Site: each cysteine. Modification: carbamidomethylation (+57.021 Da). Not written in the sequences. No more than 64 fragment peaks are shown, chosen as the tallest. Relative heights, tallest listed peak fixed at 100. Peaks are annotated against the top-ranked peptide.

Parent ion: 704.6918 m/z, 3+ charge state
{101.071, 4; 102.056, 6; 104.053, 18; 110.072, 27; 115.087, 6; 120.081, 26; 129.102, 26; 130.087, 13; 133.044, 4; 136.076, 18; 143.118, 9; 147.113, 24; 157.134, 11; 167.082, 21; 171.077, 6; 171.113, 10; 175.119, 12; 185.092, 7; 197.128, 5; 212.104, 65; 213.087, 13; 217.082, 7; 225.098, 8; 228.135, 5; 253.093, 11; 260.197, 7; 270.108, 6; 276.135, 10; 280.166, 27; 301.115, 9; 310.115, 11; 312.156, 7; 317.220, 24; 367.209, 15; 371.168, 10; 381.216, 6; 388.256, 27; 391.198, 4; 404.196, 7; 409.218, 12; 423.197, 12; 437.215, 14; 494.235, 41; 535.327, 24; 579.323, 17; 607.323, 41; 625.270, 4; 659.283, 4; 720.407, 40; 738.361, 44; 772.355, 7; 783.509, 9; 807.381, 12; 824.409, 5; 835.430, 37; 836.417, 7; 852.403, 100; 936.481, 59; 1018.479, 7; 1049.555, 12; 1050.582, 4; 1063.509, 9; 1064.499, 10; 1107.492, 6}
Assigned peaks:
147.113 y_1 +K
260.197 y_2 +L
317.220 y_3 +G
388.256 y_4 +A
535.327 y_5 +F
720.407 y_7 +GQ
835.430 y_8 +D
936.481 y_9 +T
1049.555 y_10 +I
437.215 b_4
494.235 b_5 +G
607.323 b_6 +I
738.361 b_7 +M
852.403 b_8 +N
1063.509 b_10 +PN
129.102 y_1-H2O
130.087 y_1-NH3
409.218 y_8-H2O²⁺
157.134 a_2
579.323 a_6
824.409 a_8
143.118 internal-GI-CO
171.113 internal-GI
212.104 internal-NP
217.082 internal-TD
225.098 internal-DH-CO
228.135 internal-NI
253.093 internal-DH
276.135 internal-QF
301.115 internal-DGQ
310.115 internal-DHG
404.196 internal-GQFA
423.197 internal-IDHG
101.071 imm. Q
104.053 imm. M
110.072 imm. H
120.081 imm. F
Top hit: AIDHGIMNPNITDGQFAGLK
How sure: 0.99
Alternatives: n/a
Formula: C92H146N26O29S
Precursor error: +3.1 ppm
Cleavages seen: 14 of 19
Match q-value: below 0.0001
Neutral mass: 2111.054 Da

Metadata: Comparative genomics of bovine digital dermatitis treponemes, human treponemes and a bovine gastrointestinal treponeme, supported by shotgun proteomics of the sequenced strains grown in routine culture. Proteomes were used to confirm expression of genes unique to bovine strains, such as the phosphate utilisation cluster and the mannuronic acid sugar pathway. Experimental condition: material: cell pellet. Cleaved with trypsin. The peptides were measured on Q Exactive.